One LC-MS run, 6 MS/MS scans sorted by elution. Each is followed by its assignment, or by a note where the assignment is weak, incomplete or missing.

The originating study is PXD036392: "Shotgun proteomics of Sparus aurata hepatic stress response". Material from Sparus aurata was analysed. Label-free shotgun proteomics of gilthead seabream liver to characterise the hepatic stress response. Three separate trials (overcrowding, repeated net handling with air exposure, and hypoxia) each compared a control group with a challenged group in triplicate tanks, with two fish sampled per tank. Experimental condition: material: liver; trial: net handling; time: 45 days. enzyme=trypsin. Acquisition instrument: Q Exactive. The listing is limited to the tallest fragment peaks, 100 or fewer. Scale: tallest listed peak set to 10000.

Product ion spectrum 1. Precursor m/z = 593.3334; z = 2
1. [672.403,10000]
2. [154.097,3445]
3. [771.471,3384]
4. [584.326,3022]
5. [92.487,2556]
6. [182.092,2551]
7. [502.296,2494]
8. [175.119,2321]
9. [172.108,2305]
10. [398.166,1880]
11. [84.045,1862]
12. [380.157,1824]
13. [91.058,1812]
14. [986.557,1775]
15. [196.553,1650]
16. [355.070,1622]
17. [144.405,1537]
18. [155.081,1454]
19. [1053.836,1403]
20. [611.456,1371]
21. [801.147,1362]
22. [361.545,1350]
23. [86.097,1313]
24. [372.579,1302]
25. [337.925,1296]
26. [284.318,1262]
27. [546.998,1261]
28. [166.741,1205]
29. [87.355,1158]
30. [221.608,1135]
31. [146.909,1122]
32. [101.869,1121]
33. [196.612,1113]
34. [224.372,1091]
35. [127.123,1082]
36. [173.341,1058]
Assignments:
84.045 → immonium E-H2O
86.097 → immonium L/I
172.108 → a2
175.119 → y1
182.092 → b2-H2O
398.166 → b4-NH3
502.296 → y4
584.326 → precursor-H2O^2
672.403 → y6
771.471 → y7
986.557 → y9
Interpretation: QANTVGLVVER (near certain)
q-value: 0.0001
Measured neutral mass: 1184.652 Da
Residues whose order the peaks leave open: Q1-A2, N3-T4, G6-L7, V8-E10

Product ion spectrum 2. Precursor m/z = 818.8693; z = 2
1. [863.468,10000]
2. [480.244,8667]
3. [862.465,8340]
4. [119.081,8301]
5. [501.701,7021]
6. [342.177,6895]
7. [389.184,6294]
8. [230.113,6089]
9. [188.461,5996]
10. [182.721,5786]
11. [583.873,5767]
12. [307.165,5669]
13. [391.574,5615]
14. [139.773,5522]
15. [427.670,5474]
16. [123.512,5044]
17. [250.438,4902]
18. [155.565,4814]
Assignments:
230.113 → b2
480.244 → y4
862.465 → y8
Interpretation: TQDEGEDPSVVGEFK (toss-up)
Measured neutral mass: 1635.724 Da

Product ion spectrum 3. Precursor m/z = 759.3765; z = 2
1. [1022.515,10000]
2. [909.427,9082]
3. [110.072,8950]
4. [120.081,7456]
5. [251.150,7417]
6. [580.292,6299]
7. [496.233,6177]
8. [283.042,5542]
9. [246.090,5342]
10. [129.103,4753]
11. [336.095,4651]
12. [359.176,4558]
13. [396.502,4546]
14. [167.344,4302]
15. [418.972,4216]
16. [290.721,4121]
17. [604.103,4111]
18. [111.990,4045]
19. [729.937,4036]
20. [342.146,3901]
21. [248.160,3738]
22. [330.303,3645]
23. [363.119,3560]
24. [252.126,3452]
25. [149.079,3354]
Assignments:
110.072 → immonium H
129.103 → y1-H2O
246.090 → b2
248.160 → y2
251.150 → internal LH
342.146 → b3-NH3
359.176 → b3
496.233 → b4
580.292 → y11^2
909.427 → y9
1022.515 → y10
Interpretation: NMLHITDTGVGMTK (very likely)
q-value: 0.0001
Measured neutral mass: 1516.738 Da
Residues whose order the peaks leave open: N1-M2, T6-M12, T13-K14

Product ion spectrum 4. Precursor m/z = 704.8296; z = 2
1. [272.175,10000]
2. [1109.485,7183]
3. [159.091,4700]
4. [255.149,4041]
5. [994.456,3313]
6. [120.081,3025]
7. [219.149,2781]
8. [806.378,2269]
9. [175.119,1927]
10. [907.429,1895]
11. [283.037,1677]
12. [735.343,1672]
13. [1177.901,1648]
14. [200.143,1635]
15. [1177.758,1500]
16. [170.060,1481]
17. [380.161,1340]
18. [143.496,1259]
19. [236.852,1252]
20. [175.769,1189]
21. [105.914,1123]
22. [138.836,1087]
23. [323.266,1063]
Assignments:
159.091 → immonium W
175.119 → y1
272.175 → a2
735.343 → y6
806.378 → y7
907.429 → y8
994.456 → y9
1109.485 → y10
Interpretation: WIDSTAC[Carbamidomethyl]LSAER (near certain)
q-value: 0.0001
Measured neutral mass: 1407.645 Da
Residues whose order the peaks leave open: W1-I2, C7-E11

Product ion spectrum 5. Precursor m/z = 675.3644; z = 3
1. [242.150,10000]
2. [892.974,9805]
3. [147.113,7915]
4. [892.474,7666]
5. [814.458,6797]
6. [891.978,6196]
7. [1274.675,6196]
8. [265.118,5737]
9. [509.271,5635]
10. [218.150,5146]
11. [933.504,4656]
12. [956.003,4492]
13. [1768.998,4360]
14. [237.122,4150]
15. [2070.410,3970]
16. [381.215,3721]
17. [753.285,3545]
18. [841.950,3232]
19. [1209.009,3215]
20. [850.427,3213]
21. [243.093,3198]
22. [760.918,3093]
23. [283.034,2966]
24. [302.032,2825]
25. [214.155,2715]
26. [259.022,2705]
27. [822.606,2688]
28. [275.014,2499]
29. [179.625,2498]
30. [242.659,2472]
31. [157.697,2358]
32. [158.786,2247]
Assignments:
147.113 → y1
214.155 → a2
218.150 → y2
242.150 → b2
381.215 → y3
509.271 → y4
891.978 → y15^2
892.474 → y15^2 iso1
892.974 → y15^2 iso2
933.504 → y8
956.003 → y16^2
Interpretation: IQTYLQSTRPIVDQYAK (very likely)
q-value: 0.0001
Measured neutral mass: 2023.071 Da
Residues whose order the peaks leave open: T3-R9, P10-D13

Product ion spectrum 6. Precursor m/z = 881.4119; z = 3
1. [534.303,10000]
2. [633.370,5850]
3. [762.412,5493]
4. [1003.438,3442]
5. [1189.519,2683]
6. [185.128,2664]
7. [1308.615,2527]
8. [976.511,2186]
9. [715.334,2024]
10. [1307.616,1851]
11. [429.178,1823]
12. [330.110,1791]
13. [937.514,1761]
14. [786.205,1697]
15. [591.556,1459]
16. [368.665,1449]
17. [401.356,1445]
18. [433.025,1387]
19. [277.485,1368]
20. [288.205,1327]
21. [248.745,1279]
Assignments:
185.128 → b2
534.303 → y4
633.370 → y5
762.412 → y6
976.511 → y8
1307.616 → y11
1308.615 → y11 iso1
Interpretation: ALVFELC[Carbamidomethyl]C[Carbamidomethyl]NDLSDEDVEVPYVR (very likely)
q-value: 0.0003
Measured neutral mass: 2641.214 Da
Residues whose order the peaks leave open: A1-L2, V3-L11, S12-E14, D15-V16, P19-R22